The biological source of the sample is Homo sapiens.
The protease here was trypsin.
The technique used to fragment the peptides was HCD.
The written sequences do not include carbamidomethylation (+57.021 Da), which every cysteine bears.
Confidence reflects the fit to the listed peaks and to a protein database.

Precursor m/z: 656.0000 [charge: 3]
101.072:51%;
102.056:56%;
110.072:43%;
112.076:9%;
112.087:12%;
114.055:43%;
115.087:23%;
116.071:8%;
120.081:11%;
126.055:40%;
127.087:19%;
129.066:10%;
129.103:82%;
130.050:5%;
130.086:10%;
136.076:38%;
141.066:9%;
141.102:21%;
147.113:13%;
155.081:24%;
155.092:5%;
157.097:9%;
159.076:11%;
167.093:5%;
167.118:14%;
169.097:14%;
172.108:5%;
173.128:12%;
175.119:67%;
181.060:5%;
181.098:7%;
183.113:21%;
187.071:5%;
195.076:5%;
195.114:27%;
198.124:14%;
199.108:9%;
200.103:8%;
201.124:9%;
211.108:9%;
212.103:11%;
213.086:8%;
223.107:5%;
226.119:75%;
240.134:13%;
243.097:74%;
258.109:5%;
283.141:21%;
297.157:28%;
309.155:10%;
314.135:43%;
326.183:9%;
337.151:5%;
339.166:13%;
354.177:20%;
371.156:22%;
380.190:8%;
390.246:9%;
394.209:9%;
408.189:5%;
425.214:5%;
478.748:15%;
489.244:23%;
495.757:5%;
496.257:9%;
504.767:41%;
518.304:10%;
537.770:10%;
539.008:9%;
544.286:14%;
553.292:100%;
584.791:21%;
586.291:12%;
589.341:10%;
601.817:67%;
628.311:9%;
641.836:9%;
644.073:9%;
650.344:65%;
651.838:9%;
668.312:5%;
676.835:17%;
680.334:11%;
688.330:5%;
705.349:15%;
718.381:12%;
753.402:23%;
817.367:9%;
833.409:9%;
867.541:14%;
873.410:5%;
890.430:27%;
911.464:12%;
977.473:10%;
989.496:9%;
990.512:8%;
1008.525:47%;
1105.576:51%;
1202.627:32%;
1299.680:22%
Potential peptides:
#1 (ac)-AEAGPQAPPPPGTPSRHEK | 99%
PTMs: acetylation on the N-terminus
Theoretical neutral mass: 1964.9704 Da
Cleavages seen: 11 of 18
Source protein: Transcription factor E2F4 (E2F4, Q16254)
Protein positions: 2-20
Protein's organism: Homo sapiens
Assignments: 147.113 [y1 +K]; 753.402 [y6]; 911.464 [y8 +GT]; 1008.525 [y9 +P]; 504.767 [y9^2]; 1105.576 [y10 +P]; 553.292 [y10^2]; 1202.627 [y11 +P]; 601.817 [y11^2]; 1299.680 [y12 +P]; 650.344 [y12^2]; 114.055 [b1 +(ac)-A]; 243.097 [b2 +E]; 314.135 [b3 +A]; 371.156 [b4 +G]; 129.103 [y1-H2O]; 130.086 [y1-NH3]; 990.512 [y9-H2O]; 495.757 [y9-H2O^2]; 496.257 [y9-NH3^2]; 544.286 [y10-H2O^2]; 641.836 [y12-NH3^2]; 226.119 [internal AGP]; 258.109 [internal EAG]; 283.141 [internal GPQ]; 297.157 [internal PQA]; 354.177 [internal AGPQ]; 394.209 [internal PQAP]; 101.072 [Imm-Q]; 102.056 [Imm-E]; 110.072 [Imm-H]; 112.087 [Imm-R-NH3]